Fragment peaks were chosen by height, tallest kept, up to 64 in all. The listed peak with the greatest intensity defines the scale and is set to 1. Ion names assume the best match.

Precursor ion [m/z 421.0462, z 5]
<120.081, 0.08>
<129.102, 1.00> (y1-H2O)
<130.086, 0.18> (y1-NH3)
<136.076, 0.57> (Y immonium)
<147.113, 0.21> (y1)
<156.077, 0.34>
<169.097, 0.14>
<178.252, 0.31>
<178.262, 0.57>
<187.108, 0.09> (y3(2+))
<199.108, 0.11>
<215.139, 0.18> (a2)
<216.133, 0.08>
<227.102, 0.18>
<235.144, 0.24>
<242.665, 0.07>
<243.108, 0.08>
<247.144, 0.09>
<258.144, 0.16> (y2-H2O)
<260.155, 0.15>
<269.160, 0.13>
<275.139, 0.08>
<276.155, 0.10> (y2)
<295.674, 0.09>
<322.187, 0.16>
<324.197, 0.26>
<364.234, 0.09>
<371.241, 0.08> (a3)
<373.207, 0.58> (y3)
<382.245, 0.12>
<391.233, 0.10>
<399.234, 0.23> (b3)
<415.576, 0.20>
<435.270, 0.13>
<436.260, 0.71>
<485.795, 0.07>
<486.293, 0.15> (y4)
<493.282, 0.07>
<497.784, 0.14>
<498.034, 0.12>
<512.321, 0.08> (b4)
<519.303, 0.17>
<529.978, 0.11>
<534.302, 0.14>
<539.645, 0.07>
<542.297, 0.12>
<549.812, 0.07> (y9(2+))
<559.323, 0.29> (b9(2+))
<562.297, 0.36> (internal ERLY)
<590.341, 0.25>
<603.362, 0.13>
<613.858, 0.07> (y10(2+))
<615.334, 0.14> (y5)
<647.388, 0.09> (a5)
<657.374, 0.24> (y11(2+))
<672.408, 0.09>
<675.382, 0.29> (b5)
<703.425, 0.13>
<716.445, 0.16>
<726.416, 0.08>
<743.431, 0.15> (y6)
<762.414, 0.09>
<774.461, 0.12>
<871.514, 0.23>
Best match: LERLYLSKNQLKELPEK (confidence 0.99)
Modified residues: none; Formula: C95H161N25O28; Monoisotopic mass: 2100.1943 Da; Cleavages seen: 13 of 16; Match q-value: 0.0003; Protein match: Decorin (DCN, P07585); Organism: Homo sapiens; Measured neutral mass: 2100.195 Da; Order not fixed by the main ion series: L1-R3, Q10-L11

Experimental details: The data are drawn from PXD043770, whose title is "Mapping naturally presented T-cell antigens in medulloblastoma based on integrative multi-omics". The sample was sourced from Homo sapiens. Recorded for this sample: material: brain tumor tissue; clinical group: medulloblastoma; extract: HLA class II immunoprecipitation (Tü39 and L243). The analysis was done without digesting the sample with a protease. Mass spectrometer Orbitrap Fusion Lumos, fragmentation HCD.